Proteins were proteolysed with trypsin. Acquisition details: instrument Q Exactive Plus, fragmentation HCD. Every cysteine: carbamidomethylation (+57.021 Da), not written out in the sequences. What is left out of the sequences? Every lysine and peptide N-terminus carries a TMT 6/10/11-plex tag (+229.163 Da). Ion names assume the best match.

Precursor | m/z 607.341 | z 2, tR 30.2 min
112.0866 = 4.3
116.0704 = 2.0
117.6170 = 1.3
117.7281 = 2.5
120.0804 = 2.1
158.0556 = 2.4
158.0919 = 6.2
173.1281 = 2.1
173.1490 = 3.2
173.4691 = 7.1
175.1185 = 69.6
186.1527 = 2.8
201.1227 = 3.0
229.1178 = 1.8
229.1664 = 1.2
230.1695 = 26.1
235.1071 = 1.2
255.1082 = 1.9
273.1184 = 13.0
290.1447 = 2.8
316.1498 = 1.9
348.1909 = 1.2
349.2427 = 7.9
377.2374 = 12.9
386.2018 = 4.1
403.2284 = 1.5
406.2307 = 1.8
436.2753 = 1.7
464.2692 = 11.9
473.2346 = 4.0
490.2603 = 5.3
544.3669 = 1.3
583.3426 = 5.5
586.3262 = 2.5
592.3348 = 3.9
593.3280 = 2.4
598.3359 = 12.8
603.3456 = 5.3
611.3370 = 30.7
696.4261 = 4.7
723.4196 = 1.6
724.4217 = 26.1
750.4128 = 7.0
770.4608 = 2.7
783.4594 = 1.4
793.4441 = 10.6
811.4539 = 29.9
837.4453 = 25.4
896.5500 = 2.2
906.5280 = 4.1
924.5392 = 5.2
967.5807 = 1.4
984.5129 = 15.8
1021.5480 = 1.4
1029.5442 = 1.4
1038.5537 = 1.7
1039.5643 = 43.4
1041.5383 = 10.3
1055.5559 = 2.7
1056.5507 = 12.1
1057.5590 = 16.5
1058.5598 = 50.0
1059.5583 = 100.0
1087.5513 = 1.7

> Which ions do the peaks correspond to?
y1 +R (175.1185); y2 +D (290.1447); y3 +L (403.2284); y4 +S (490.2603); y5 +I (603.3456); y6 +F (750.4128); y7 +S (837.4453); b1 +F (377.2374); b2 +S (464.2692); b3 +F (611.3370); b4 +I (724.4217); b5 +S (811.4539); b6 +L (924.5392); b7 +D (1039.5643); y1-NH3 (158.0919); y2-NH3 (273.1184); y3-NH3 (386.2018); y4-NH3 (473.2346); b3-H2O (593.3280); b5-H2O (793.4441); b6-H2O (906.5280); b7-H2O (1021.5480); a1 (349.2427); a2 (436.2753); a3 (583.3426); a4 (696.4261); a5 (783.4594); parent-H2O(2+) (598.3359); IS-CO internal (173.1281); IS internal (201.1227); LD internal (229.1178); SF internal (235.1071); SLD internal (316.1498); SFI internal (348.1909); imm(R-NH3) (112.0866); imm(F) (120.0804); intact tag (230.1695)

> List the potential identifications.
{"FSFISLDR": "99%"}

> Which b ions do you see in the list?
b1, b2, b3, b4, b5, b6 and b7.

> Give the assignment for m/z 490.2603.
The ion y4 accounts for m/z 490.2603: the last 4 residues (SLDR), charge 1+.

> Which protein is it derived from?
Secreted protein (CTHT_0071970, G0SFS7, Chaetomium thermophilum), residues 232 to 239.